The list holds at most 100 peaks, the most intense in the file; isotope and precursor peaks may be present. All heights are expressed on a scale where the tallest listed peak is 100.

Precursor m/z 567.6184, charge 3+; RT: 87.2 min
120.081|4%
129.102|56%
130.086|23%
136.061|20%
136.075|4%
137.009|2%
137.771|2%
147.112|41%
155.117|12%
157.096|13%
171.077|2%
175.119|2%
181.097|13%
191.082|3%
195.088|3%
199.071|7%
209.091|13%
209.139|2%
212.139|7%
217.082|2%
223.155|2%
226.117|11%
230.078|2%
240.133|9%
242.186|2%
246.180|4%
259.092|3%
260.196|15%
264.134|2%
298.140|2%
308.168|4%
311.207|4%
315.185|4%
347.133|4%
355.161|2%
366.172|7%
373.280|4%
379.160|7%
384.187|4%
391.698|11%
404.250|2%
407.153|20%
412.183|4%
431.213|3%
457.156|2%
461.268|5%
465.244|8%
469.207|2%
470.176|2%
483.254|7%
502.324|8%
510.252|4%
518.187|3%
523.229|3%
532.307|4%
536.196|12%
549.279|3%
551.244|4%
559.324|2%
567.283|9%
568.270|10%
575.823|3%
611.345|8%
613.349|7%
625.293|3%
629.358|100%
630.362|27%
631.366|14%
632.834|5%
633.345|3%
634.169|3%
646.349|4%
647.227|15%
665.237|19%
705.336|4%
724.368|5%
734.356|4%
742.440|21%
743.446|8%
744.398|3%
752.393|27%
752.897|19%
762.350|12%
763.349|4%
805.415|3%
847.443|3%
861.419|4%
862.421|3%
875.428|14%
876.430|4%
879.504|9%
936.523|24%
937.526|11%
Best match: VGS(+79.97)LDNVGHLPAGGTVK
Match confidence: secure, 99%
Modifications: phosphorylation on S3
Chemical formula: C70H118N21O26P
Mass error: +2.3 ppm
Intensity explained: 56%
Backbone bonds with an ion: 11 of 16
Protein's organism: Rattus norvegicus
Order not shown by the fragments: V1-G2, S3-L4, D5-V7, G14-T15
Interpreted peaks: a2 at 129.102; y1-NH3 at 130.086; y1 at 147.112; b2 at 157.096; internal GH at 195.088; b3-H3PO4 at 226.117; internal DN at 230.078; y2 at 246.180; internal GHL at 308.168; y7^2 at 315.185; internal PAGGT at 384.187; y4 at 404.250; b9-H3PO4^2 at 431.213; y5 at 461.268; internal PAGGTV at 483.254; y6 at 532.307; y7-H2O at 611.345; y7 at 629.358; y7 M+1 at 630.362; y7 M+2 at 631.366; y13^2 at 632.834; b8-H3PO4 at 724.368; y8 at 742.440; y8 M+1 at 743.446; y16-H3PO4^2 at 752.393; y16-H3PO4^2 M+1 at 752.897; b9-H3PO4 at 861.419; b9-H3PO4 M+1 at 862.421; y9 at 879.504; y10 at 936.523; y10 M+1 at 937.526

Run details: Species listed for the study: Macaca mulatta and Rattus norvegicus. The digestion used trypsin. MS/MS acquired on Q Exactive.